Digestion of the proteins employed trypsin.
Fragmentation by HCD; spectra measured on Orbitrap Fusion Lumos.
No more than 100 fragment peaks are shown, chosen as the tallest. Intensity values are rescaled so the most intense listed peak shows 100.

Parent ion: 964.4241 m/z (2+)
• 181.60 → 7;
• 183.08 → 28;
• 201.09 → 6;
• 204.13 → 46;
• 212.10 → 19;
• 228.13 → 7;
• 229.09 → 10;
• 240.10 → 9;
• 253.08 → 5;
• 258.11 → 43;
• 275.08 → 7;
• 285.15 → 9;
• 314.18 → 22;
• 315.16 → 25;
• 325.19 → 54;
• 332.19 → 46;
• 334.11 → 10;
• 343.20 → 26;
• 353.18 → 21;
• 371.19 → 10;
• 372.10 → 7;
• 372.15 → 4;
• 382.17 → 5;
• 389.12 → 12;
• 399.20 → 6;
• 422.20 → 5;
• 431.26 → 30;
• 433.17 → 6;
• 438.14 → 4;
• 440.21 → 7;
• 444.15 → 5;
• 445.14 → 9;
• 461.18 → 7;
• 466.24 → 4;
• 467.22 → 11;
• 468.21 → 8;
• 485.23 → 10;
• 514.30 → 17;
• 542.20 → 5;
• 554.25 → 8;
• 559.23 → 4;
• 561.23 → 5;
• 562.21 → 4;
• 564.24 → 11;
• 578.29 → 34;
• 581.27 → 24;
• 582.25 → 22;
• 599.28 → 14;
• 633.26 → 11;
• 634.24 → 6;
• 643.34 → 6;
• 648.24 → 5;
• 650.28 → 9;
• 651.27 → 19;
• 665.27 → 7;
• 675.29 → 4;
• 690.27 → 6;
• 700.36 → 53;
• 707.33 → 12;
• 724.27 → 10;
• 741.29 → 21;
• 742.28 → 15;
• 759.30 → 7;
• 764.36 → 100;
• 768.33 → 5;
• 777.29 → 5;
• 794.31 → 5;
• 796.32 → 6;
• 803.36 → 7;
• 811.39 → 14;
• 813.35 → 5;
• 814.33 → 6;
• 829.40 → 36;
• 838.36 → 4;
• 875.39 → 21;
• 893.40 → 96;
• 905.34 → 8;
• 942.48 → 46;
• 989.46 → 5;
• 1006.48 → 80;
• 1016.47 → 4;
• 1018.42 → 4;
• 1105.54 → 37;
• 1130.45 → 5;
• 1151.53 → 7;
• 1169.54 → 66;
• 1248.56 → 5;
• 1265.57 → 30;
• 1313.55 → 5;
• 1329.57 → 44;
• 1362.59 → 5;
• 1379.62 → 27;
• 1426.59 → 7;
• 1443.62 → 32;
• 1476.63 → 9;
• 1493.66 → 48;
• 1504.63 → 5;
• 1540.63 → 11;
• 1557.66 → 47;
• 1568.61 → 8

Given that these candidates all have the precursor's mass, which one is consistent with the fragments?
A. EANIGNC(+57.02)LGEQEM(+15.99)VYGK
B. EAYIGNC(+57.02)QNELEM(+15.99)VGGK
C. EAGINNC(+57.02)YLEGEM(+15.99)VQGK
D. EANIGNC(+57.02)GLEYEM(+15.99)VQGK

Option C, EAGINNC(+57.02)YLEGEM(+15.99)VQGK.

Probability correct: 99%
Fragment assignments: {"183.08": "b(2)-H2O+", "201.09": "b(2)+", "204.13": "y(2)+", "228.13": "internal IN", "229.09": "internal NN", "240.10": "b(3)-H2O+", "258.11": "b(3)+", "275.08": "internal NC(+57.02)", "285.15": "internal GIN", "314.18": "y(3)-H2O+", "315.16": "y(3)-NH3+", "332.19": "y(3)+", "334.11": "internal GEM(+15.99)", "343.20": "a(4)+", "353.18": "b(4)-H2O+", "371.19": "b(4)+", "389.12": "internal NNC(+57.02)", "399.20": "internal GINN", "431.26": "y(4)+", "433.17": "internal GEM(+15.99)V", "438.14": "internal NC(+57.02)Y", "467.22": "b(5)-H2O+", "468.21": "b(5)-NH3+", "485.23": "b(5)+", "514.30": "y(5)-CH4SO+", "578.29": "y(5)+", "581.27": "b(6)-H2O+", "582.25": "b(6)-NH3+", "599.28": "b(6)+", "643.34": "y(6)-CH4SO+", "700.36": "y(7)-CH4SO+", "707.33": "y(6)+", "741.29": "b(7)-H2O+", "742.28": "b(7)-NH3+", "759.30": "b(7)+", "764.36": "y(7)+", "829.40": "y(8)-CH4SO+", "875.39": "y(8)-H2O+", "893.40": "y(8)+", "905.34": "b(8)-NH3+", "942.48": "y(9)-CH4SO+", "989.46": "y(9)-NH3+", "1006.48": "y(9)+", "1018.42": "b(9)-NH3+", "1105.54": "y(10)-CH4SO+", "1151.53": "y(10)-H2O+", "1169.54": "y(10)+", "1265.57": "y(11)-CH4SO+", "1329.57": "y(11)+", "1379.62": "y(12)-CH4SO+", "1426.59": "y(12)-NH3+", "1443.62": "y(12)+", "1493.66": "y(13)-CH4SO+", "1540.63": "y(13)-NH3+", "1557.66": "y(13)+"}